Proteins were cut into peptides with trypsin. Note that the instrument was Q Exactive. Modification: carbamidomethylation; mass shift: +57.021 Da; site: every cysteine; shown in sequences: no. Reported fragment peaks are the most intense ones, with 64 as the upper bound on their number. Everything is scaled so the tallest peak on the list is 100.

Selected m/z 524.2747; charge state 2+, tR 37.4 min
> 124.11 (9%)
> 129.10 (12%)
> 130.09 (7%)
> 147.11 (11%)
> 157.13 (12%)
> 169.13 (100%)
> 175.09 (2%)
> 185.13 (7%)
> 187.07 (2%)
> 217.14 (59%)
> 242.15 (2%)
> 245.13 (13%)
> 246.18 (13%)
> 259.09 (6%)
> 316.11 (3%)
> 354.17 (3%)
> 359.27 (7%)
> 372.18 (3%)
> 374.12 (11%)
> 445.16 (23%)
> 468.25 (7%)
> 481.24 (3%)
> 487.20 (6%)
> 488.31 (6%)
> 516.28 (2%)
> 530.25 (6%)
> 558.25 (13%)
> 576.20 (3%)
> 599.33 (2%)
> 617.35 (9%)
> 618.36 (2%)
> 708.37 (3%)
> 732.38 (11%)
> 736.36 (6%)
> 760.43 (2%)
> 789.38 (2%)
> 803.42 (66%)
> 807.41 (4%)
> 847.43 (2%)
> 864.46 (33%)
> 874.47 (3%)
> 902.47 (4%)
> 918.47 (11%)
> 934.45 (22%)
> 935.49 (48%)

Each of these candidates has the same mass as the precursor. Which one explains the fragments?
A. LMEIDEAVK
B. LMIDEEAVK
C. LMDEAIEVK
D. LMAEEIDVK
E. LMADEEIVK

E, namely LMADEEIVK.

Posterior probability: 99%
Peak labels: 147.11 [y_1+]; 246.18 [y_2+]; 359.27 [y_3+]; 488.31 [y_4+]; 617.35 [y_5+]; 732.38 [y_6+]; 803.42 [y_7+]; 934.45 [y_8+]; 245.13 [b_2+]; 129.10 [y_1-H2O+]; 130.09 [y_1-NH3+]; 599.33 [y_5-H2O+]; 217.14 [a_2+]; 316.11 [ADE internal]; 354.17 [EEI-H2O internal]; 372.18 [EEI internal]; 374.12 [DEE internal]; 445.16 [ADEE internal]; 487.20 [DEEI internal]